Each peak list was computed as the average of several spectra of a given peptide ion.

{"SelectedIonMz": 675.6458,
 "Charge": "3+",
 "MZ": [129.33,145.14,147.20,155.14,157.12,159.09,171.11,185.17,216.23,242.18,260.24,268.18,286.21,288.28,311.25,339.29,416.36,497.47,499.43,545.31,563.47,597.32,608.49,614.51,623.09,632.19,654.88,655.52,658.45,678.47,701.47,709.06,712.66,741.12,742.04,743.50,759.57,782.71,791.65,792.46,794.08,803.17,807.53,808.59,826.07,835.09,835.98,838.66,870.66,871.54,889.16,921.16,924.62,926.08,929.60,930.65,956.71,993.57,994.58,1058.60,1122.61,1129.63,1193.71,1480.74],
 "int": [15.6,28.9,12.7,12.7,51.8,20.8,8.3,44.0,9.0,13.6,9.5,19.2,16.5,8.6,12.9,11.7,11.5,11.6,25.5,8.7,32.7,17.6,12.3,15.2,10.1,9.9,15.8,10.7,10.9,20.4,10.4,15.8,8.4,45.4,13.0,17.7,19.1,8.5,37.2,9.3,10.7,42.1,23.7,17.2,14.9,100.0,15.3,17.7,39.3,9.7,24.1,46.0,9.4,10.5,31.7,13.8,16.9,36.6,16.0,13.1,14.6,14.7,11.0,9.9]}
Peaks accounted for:
147.20 y1
157.12 a2
159.09 imm(W)
185.17 b2
242.18 y2-H2O
260.24 y2
268.18 b3-H2O
286.21 b3
339.29 b4-H2O
416.36 y3
497.47 y7++
545.31 b6 or y4-H2O
563.47 y4
597.32 y9++
614.51 y16+++
654.88 y10++
678.47 y5
712.66 y11++
741.12 y12++
791.65 y13++
807.53 y6
826.07 y14-H2O++
835.09 y14++
870.66 y15++
921.16 y16++
956.71 y17++
993.57 y7
994.58 y7 isotope
1122.61 y8
1193.71 y9
1480.74 y12
Likeliest peptide: LATASTGDDAEWEDM[Oxidation]RLK - 0.99
Elemental formula: C84H133N23O33S
Theoretical neutral mass: 2023.9157 Da
Intensity explained: 60%
Residues whose order the peaks leave open: none

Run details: The material is from Zea mays. Dissociation method: HCD. Fragments were measured at unit resolution, so match them within 0.5 m/z.